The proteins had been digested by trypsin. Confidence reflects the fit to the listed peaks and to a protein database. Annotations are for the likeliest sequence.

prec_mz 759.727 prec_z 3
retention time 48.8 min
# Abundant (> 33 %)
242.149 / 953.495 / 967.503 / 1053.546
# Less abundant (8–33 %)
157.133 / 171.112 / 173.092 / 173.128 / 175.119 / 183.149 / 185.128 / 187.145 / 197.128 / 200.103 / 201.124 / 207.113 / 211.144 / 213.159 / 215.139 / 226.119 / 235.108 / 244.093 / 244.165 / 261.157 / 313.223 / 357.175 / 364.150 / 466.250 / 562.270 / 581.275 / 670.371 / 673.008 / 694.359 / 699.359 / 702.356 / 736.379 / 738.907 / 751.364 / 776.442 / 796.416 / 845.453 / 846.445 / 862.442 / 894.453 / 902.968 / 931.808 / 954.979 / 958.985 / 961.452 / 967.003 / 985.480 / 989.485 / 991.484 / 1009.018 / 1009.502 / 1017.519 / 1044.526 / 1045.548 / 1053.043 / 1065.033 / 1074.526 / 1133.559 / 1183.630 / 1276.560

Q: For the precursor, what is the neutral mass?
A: That works out to 2276.159 Da: (m/z − 1.00728) × 3.

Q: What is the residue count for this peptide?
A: It has 19 residues.

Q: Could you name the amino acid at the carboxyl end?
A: Arginine (R)

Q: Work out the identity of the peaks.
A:
175.119 → y1
776.442 → y6
1183.630 → y9
670.371 → y10^2
738.907 → y11^2
845.453 → y13^2
902.968 → y14^2
953.495 → y15^2
1017.519 → y16^2
1053.043 → y17^2
173.092 → b2
751.364 → b13^2
894.453 → y14-NH3^2
1009.018 → y16-NH3^2
1044.526 → y17-NH3^2
226.119 → b3-H2O
1053.546 → y17^2 M+1

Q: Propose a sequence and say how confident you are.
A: ATAQTDNVHRPFYPMLIFR 0.99

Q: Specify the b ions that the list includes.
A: b2 and b13.

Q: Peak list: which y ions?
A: y1, y6, y9, y10, y11, y13, y14, y15, y16 and y17.

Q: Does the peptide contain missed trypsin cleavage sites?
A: None.

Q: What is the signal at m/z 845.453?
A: That peak, m/z 845.453, is y13^2: the last 13 residues (NVHRPFYPMLIFR), charge 2+.